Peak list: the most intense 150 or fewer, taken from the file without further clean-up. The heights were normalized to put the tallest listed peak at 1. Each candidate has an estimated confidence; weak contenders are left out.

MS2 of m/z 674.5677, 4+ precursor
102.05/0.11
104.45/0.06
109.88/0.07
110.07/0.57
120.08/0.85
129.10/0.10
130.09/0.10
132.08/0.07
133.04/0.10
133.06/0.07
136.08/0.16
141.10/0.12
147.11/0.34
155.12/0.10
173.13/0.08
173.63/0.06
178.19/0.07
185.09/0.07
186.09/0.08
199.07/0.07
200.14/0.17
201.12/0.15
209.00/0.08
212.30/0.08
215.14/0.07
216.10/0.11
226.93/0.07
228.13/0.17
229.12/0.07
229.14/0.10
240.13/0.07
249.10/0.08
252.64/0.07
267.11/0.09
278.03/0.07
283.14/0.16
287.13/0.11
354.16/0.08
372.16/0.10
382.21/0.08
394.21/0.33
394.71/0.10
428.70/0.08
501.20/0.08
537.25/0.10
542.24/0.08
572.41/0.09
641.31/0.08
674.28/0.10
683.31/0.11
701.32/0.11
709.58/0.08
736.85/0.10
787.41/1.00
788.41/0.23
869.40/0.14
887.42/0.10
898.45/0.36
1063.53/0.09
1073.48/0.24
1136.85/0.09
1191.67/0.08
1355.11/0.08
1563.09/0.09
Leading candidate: AYHESLSVADITNAC[Carbamidomethyl]FEPANQMVK, probability 0.90
Modified residues: carbamidomethylation on C15
Molecular formula: C116H179N31O39S2
Calculated monoisotopic mass: 2694.2418 Da
Error: -0.0 ppm
Intensity explained: 74%
Source protein: Tubulin alpha chain (Bm2748, A0A4E9EU60)
Organism: Brugia malayi
Neutral mass: 2694.242 Da
Fragment assignments: 102.05 immonium E; 110.07 immonium H; 120.08 immonium F; 129.10 y1-H2O; 130.09 y1-NH3; 133.04 immonium C(cam); 136.08 immonium Y; 147.11 y1; 173.13 SL-CO internal; 186.09 NA internal; 201.12 SL internal; 215.14 IT internal; 216.10 TN internal; 229.12 DI internal; 249.10 HE-H2O internal; 267.11 HE internal; 283.14 PAN internal; 287.13 TNA internal; 354.16 b3-H2O; 372.16 b3; 394.21 y7++; 394.71 y7++ iso1; 501.20 b4; 537.25 b10++; 542.24 PANQM internal; 641.31 PANQMV internal; 683.31 b6-H2O; 701.32 b6; 736.85 b14++; 787.41 y7; 788.41 y7 iso1; 869.40 y15++; 887.42 b8; 898.45 y8-H2O; 1063.53 y9; 1073.48 b10

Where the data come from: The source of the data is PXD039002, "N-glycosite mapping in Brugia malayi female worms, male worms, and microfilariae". In terms of species, the sample is from Brugia malayi. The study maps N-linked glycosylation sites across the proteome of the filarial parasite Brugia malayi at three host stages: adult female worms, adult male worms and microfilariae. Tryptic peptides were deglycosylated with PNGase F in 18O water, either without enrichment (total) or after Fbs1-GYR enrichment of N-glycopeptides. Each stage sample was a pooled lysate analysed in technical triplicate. Recorded for this sample: material: whole worms; time: adult female; treatment: PNGase F deglycosylation in 18O water; extract: total tryptic peptides (no enrichment). Digestion enzyme: trypsin. Instrument used: Q Exactive. Fragmentation used: HCD.